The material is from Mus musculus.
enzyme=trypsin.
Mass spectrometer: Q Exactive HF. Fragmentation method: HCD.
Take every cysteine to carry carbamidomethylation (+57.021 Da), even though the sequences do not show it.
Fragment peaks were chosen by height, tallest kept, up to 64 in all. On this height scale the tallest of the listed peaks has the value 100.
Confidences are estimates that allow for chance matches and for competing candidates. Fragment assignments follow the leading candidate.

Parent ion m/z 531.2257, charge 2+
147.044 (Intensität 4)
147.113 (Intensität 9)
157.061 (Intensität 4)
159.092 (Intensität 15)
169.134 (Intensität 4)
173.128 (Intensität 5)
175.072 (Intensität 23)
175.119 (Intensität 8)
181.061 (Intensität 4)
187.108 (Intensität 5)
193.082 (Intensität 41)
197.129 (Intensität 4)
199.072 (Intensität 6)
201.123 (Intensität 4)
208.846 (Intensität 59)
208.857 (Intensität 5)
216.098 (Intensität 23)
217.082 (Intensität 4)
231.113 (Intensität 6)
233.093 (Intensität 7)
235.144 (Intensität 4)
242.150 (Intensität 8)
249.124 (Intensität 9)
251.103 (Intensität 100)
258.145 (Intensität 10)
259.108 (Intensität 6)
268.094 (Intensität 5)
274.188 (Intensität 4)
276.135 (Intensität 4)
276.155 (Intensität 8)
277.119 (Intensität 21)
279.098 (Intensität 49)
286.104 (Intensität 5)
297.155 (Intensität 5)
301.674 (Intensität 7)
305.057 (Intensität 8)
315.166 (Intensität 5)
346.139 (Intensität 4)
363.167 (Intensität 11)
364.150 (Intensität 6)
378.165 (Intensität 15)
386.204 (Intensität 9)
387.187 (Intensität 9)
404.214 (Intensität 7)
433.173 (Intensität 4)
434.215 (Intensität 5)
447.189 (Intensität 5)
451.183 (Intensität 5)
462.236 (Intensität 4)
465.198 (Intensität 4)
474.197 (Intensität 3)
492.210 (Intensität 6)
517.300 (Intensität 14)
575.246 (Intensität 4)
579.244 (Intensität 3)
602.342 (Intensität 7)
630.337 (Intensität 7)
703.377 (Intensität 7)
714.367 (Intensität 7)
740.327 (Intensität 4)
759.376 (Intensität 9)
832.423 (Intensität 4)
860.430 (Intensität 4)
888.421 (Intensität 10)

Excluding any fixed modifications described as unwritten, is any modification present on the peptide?
None.

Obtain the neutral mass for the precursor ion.
Computed: 1060.437 Da. Method: (m/z − 1.00728) × 2.

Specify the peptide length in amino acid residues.
9 residues.

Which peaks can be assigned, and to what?
ion	m/z
y2 +SS	193.082
b2 +DY	279.098
b3 +V	378.165
b4 +S	465.198
b6 +QF	740.327
y2-H2O	175.072
y4-H2O	451.183
y5-H2O	579.244
b4-H2O	447.189
b5-H2O	575.246
a2	251.103
internal-VSQ-H2O	297.155
internal-VSQ	315.166
internal-FES-H2O	346.139
internal-SQF	363.167
internal-FES	364.150
internal-VSQF	462.236
internal-SQFE	492.210

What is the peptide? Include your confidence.
#1 DYVSQFESS, 0.98

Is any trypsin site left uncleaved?
There are none.

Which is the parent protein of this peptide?
Apolipoprotein A-I (Apoa1, Q00623), residues 51 to 59.

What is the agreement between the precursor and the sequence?
m/z (calc) = 531.2247; error = +1.8 ppm.